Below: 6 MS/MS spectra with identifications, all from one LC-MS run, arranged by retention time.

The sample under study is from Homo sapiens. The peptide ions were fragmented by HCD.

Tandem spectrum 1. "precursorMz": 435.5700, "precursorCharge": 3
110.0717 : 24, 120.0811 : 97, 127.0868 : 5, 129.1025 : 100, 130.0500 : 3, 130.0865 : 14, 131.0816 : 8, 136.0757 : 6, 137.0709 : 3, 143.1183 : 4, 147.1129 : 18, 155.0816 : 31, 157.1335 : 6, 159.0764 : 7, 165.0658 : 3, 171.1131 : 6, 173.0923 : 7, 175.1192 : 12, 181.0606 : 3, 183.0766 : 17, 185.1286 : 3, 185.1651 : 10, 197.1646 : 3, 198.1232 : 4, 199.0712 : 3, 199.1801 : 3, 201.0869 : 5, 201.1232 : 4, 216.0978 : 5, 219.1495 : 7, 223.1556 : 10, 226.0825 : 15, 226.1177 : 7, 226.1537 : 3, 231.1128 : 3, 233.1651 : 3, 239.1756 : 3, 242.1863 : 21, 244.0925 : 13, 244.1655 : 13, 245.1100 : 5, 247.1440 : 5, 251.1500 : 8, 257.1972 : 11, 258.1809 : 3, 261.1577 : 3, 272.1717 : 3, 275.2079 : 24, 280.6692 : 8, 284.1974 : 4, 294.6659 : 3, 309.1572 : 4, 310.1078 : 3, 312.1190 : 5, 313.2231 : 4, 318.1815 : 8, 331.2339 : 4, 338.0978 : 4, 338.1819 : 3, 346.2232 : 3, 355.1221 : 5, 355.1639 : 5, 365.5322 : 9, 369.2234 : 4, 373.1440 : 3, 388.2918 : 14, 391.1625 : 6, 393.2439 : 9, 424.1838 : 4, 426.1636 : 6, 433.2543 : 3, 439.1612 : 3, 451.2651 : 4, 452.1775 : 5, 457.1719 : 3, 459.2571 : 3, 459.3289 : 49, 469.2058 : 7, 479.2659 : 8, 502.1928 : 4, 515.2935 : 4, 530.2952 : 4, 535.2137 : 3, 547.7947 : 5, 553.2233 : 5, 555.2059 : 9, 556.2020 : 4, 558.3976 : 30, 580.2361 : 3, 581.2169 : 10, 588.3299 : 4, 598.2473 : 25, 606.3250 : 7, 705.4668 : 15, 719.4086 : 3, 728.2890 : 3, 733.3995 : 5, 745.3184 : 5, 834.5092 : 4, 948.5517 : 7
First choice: (ac)-NAENEFVALKK
Confidence: 90%
Other contenders: none in contention
Peaks accounted for: 129.10 is y(1)-H2O+ | 120.08 is immonium F | 459.33 is y(4)+ | 558.40 is y(5)+ | 275.21 is y(2)+ | 147.11 is y(1)+ | 705.47 is y(6)+ | 388.29 is y(3)+ | 130.09 is y(1)-NH3+ | 257.20 is y(2)-H2O+ | 318.18 is internal-FVA | 948.55 is y(8)+ | 391.16 is internal-NEF | 530.30 is y(9)-H2O++ | 284.20 is internal-VAL | 313.22 is internal-ALK | 834.51 is y(7)+ | 258.18 is y(2)-NH3+

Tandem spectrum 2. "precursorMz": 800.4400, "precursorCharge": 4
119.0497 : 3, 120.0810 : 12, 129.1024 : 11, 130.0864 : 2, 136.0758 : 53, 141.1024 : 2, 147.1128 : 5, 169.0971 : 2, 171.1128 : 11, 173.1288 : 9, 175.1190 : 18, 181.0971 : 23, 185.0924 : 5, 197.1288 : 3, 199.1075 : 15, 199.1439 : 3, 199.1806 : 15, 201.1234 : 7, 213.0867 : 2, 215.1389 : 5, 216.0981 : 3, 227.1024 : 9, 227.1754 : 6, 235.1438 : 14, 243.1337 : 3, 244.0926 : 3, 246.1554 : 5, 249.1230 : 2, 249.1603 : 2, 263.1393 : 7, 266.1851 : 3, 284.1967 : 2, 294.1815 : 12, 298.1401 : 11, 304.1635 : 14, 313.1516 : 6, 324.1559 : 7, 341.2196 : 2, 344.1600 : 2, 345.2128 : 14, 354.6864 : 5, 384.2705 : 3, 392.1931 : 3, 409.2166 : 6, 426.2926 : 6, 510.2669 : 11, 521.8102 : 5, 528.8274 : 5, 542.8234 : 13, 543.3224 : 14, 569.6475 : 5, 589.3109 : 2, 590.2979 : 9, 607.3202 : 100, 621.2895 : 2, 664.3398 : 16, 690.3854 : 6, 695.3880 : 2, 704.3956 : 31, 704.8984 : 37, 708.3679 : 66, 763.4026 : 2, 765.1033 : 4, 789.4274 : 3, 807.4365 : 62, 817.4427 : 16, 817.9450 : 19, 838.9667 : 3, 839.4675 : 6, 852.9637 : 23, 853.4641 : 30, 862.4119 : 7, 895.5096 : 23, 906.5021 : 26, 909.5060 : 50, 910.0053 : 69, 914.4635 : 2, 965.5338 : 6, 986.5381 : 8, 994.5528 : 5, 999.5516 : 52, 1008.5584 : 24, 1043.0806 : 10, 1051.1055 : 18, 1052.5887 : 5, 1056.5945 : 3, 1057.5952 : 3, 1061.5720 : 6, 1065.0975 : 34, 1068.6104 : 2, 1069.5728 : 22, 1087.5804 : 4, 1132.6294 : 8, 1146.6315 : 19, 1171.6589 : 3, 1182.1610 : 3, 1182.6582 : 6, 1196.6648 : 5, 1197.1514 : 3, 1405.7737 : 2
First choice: LRRPPPAPAQPPEPEALPTIYVVTPTYAR with an M+1 precursor
Confidence: 90%
Other contenders: none in contention
Peaks accounted for: 607.32 is y(5)+ | 910.01 is b(17)++ M+1 | 708.37 is y(6)+ | 807.44 is y(7)+ | 136.08 is immonium Y | 999.55 is b(19)-H2O++ | 909.51 is b(17)++ | 704.90 is b(13)++ M+1 | 1065.10 is b(20)++ | 704.40 is b(13)++ | 853.46 is b(16)++ M+1 | 906.50 is y(8)+ | 1008.56 is b(19)++ | 852.96 is b(16)++ | 181.10 is internal-PT-H2O | 1069.57 is y(9)+ | 1146.63 is b(21)++ | 817.95 is b(15)++ M+1 | 175.12 is y(1)+ | 817.44 is b(15)++ | 199.11 is internal-PT | 304.16 is y(5)++ | 235.14 is internal-YV-CO | 543.32 is b(10)++ M+1 | 542.82 is b(10)++ | 298.14 is internal-PEA | 510.27 is y(4)+ | 171.11 is internal-PT-CO | 227.10 is internal-PE | 173.13 is internal-VT-CO | 590.30 is y(5)-NH3+ | 263.14 is internal-YV | 201.12 is internal-VT | 324.16 is internal-PPE | 409.22 is y(3)+ | 426.29 is b(3)+ | 1182.66 is y(10)+ | 354.69 is y(6)++ | 246.16 is y(2)+ | 215.14 is internal-TI | 789.43 is y(7)-H2O+ | 197.13 is internal-TI-H2O | 1056.59 is b(20)-NH3++ | 199.14 is internal-VV | 392.19 is y(3)-NH3+ | 621.29 is internal-PPEPEA | 141.10 is internal-PA-CO | 695.39 is b(13)-H2O++ | 169.10 is internal-PA | 589.31 is y(5)-H2O+

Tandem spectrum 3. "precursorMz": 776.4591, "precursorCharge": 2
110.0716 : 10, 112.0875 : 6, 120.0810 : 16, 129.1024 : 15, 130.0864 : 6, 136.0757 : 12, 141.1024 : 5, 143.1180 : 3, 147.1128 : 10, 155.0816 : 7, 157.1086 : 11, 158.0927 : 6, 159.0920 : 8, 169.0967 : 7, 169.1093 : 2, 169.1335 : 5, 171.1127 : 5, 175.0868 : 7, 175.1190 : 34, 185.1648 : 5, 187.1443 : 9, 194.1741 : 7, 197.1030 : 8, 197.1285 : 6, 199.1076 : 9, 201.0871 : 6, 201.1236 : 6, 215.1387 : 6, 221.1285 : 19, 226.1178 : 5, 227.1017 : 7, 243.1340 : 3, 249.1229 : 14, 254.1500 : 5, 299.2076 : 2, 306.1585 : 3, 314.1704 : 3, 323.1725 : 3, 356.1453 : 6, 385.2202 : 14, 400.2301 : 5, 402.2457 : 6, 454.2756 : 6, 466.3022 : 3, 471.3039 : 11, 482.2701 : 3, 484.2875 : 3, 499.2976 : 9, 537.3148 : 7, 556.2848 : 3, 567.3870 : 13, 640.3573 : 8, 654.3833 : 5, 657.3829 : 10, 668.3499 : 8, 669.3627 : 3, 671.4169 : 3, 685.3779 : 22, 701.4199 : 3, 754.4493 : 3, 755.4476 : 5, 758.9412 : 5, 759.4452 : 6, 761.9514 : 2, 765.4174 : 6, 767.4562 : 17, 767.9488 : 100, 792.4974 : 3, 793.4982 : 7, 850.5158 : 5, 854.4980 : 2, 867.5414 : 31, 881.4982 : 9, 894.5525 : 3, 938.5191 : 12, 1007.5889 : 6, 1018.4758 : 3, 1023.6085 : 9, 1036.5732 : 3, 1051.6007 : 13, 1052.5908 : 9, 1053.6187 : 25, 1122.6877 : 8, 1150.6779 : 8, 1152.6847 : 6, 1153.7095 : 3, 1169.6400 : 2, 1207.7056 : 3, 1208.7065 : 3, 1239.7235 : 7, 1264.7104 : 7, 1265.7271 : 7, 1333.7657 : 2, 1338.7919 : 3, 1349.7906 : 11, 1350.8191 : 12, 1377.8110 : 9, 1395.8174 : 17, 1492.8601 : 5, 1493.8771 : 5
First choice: RGVSVWPVGLVGGLR
Confidence: 99%
Other contenders: none in contention
Peaks accounted for: 767.95 is p-NH3++ | 175.12 is y(1)+ | 867.54 is y(9)+ | 1053.62 is y(10)+ | 685.38 is b(6)+ | 767.46 is p-H2O++ | 1395.82 is y(14)+ | 385.22 is y(4)-NH3+ | 1051.60 is b(10)+ | 938.52 is b(9)+ | 471.30 is a(5)+ | 157.11 is y(1)-H2O+ | 657.38 is a(6)+ | 499.30 is b(5)+ | 1377.81 is b(14)+ | 881.50 is b(8)+ | 1023.61 is a(10)+ | 1150.68 is b(11)+ | 668.35 is b(6)-NH3+ | 197.10 is b(2)-NH3+ | 159.09 is immonium W | 1264.71 is b(13)+ | 1239.72 is y(12)+ | 402.25 is y(4)+ | 158.09 is y(1)-NH3+ | 112.09 is immonium R-NH3 | 1152.68 is y(11)+ | 197.13 is internal-PV | 654.38 is y(7)-NH3+ | 400.23 is b(4)+ | 169.13 is internal-PV-CO | 254.15 is internal-PVG | 171.11 is internal-GL | 850.52 is y(9)-NH3+ | 482.27 is b(5)-NH3+ | 671.42 is y(7)+ | 143.12 is internal-GL-CO | 1208.71 is b(12)+ M+1 | 484.29 is y(5)-NH3+ | 1207.71 is b(12)+ | 466.30 is internal-PVGLV | 1338.79 is y(13)+

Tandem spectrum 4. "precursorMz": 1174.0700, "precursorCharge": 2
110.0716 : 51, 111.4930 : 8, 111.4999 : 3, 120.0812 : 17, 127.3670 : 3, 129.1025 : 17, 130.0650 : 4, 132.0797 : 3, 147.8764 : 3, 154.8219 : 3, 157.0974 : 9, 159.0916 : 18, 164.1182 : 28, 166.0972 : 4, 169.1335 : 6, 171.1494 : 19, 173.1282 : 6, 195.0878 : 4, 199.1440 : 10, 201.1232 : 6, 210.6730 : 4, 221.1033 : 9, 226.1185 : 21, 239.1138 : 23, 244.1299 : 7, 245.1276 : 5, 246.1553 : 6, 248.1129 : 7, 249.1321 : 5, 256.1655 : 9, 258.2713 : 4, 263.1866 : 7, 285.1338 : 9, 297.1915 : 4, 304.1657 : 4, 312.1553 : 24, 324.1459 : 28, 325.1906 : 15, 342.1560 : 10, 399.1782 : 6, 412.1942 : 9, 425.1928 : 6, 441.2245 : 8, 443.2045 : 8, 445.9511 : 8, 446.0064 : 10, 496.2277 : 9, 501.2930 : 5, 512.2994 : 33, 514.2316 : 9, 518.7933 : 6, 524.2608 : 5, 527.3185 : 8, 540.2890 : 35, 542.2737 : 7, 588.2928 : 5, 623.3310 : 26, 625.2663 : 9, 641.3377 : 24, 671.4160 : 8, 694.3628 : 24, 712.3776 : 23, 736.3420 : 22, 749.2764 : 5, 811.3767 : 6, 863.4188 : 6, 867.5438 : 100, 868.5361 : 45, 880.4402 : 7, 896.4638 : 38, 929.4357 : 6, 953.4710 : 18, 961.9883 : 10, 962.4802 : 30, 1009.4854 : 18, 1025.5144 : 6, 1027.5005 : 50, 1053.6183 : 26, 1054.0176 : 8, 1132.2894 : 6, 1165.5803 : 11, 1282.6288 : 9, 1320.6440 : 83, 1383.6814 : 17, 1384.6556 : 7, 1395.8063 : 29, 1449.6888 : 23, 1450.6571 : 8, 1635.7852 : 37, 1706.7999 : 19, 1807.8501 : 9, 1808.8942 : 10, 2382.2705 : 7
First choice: VVGFHTAWEPSRPFPVDMAGF
Confidence: 90%
Other contenders: none in contention
Peaks accounted for: 1320.64 is y(12)+ | 110.07 is immonium H | 1027.50 is b(9)+ | 1635.79 is y(14)+ | 540.29 is b(5)+ | 512.30 is a(5)+ | 623.33 is b(6)-H2O+ | 641.34 is b(6)+ | 694.36 is b(7)-H2O+ | 312.16 is internal-PVD | 712.38 is b(7)+ | 1449.69 is y(13)+ | 239.11 is internal-HT | 736.34 is y(7)+ | 1706.80 is y(15)+ | 171.15 is a(2)+ | 159.09 is immonium W | 1009.49 is b(9)-H2O+ | 953.47 is b(17)-NH3++ | 120.08 is immonium F | 129.10 is internal-VG-CO | 199.14 is b(2)+ | 342.16 is internal-GFH | 961.99 is b(17)++ | 514.23 is internal-PVDMA | 285.13 is internal-FH | 221.10 is internal-HT-H2O | 157.10 is internal-VG | 1807.85 is y(16)+ | 256.17 is b(3)+ | 496.23 is internal-HTAW | 1054.02 is b(19)-H2O++ | 443.20 is internal-GFHT | 441.22 is internal-VGFH | 880.44 is b(8)-H2O+ | 245.13 is internal-PF | 304.17 is internal-VGF

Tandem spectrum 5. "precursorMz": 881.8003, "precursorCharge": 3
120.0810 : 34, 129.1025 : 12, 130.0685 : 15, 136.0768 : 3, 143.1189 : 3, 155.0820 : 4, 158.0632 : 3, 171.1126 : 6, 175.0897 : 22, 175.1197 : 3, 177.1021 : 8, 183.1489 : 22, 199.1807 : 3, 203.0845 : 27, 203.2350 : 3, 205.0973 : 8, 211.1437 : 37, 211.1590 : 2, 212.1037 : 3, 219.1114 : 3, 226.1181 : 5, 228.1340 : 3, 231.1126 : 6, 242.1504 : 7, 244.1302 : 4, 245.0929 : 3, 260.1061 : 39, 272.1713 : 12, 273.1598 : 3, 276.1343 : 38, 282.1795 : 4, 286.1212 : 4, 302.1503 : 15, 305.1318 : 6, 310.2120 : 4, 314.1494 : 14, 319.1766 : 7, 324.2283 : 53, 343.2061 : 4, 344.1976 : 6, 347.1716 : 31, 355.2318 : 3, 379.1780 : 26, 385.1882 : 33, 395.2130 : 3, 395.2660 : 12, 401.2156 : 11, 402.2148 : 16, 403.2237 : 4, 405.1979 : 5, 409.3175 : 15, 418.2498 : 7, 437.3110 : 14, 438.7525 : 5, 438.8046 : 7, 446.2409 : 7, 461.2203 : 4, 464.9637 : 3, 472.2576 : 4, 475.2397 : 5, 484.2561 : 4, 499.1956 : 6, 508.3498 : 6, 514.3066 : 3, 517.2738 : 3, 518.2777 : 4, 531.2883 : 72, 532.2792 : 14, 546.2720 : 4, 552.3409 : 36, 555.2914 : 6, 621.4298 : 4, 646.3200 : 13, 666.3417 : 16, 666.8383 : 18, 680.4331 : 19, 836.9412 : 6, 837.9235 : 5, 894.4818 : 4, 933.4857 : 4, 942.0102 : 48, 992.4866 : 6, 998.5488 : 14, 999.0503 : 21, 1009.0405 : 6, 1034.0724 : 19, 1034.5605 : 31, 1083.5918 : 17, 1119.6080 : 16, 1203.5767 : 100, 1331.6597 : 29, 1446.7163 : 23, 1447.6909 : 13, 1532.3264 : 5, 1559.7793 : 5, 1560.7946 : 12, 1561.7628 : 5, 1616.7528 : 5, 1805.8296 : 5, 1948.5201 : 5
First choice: MAGFAVALPLLLDKPNAQFDSTAPR
Confidence: 99%
Other contenders: none in contention
Peaks accounted for: 1203.58 is y(11)+ | 531.29 is y(5)+ | 324.23 is internal-LPL | 942.01 is y(17)++ | 260.11 is b(3)+ | 276.13 is internal-AGF | 552.34 is internal-PLLLD | 120.08 is immonium F | 347.17 is internal-AQF | 1331.66 is y(12)+ | 203.08 is b(2)+ | 1446.72 is y(13)+ | 175.09 is a(2)+ | 999.05 is y(18)++ M+1 | 1034.07 is y(19)++ | 680.43 is internal-PLLLDK | 666.84 is y(12)++ M+1 | 1083.59 is y(20)++ | 666.34 is y(12)++ | 437.31 is internal-LPLL | 998.55 is y(18)++ | 646.32 is y(6)+ | 395.27 is internal-ALPL | 272.17 is y(2)+ | 242.15 is internal-AVA | 836.94 is y(15)++ | 992.49 is y(9)+ | 1559.78 is y(14)+ | 933.49 is y(17)-NH3++ | 461.22 is y(8)++ | 343.21 is y(3)+ | 282.18 is internal-ALP | 355.23 is internal-AVAL | 175.12 is y(1)+

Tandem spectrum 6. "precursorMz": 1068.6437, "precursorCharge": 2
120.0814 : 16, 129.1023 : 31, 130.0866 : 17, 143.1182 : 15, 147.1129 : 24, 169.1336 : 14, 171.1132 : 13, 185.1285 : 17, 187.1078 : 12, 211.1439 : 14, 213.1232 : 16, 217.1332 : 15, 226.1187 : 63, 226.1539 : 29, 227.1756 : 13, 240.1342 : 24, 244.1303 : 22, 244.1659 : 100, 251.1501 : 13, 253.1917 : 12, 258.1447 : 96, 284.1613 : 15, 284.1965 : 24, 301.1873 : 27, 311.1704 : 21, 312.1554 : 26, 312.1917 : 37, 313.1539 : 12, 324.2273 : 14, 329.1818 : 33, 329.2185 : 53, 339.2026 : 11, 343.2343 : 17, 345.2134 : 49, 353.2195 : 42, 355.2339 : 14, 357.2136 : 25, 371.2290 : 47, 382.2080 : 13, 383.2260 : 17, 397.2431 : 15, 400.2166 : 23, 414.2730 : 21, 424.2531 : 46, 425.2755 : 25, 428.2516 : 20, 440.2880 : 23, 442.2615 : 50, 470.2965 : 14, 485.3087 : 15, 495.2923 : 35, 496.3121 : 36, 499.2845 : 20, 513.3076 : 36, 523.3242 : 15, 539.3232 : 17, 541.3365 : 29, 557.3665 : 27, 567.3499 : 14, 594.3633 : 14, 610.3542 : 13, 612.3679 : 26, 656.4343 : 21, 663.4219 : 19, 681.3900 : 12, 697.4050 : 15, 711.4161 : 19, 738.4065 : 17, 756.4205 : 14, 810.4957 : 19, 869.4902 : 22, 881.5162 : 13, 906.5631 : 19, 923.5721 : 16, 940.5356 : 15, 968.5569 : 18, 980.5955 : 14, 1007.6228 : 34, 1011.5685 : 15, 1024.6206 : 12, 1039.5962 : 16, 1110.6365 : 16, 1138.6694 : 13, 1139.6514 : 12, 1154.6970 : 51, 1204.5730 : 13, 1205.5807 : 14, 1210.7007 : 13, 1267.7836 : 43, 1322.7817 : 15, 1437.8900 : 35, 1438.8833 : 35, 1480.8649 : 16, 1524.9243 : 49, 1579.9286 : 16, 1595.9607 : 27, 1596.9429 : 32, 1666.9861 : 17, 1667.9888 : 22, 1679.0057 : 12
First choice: VSGLLAASGLLFTHLVVLTPK
Confidence: 99%
Other contenders: none in contention
Peaks accounted for: 244.17 is y(2)+ | 258.14 is internal-SGL | 226.12 is b(3)-H2O+ | 329.22 is a(4)+ | 1154.70 is y(10)+ | 345.21 is y(3)+ | 1524.92 is y(14)+ | 371.23 is internal-SGLL | 1267.78 is y(11)+ | 312.19 is internal-LTP | 1438.88 is y(13)+ M+1 | 1437.89 is y(13)+ | 1007.62 is y(9)+ | 329.18 is internal-ASGL | 129.10 is y(1)-H2O+ | 541.34 is b(6)+ | 226.15 is y(2)-H2O+ | 1595.96 is y(15)+ | 557.37 is y(5)+ | 612.37 is b(7)+ | 357.21 is b(4)+ | 284.20 is internal-GLL | 240.13 is internal-SGL-H2O | 147.11 is y(1)+ | 440.29 is y(4)-H2O+ | 244.13 is b(3)+ | 1667.99 is y(16)+ M+1 | 656.43 is y(6)+ | 906.56 is y(8)+ | 1666.99 is y(16)+ | 130.09 is y(1)-NH3+ | 738.41 is b(9)-H2O+ | 120.08 is immonium F | 1480.86 is b(15)+ | 1579.93 is b(16)+ | 523.32 is b(6)-H2O+ | 470.30 is b(5)+ | 355.23 is internal-GLLA | 594.36 is b(7)-H2O+ | 756.42 is b(9)+ | 1679.01 is b(17)+ | 681.39 is b(8)-H2O+ | 187.11 is b(2)+ | 339.20 is b(4)-H2O+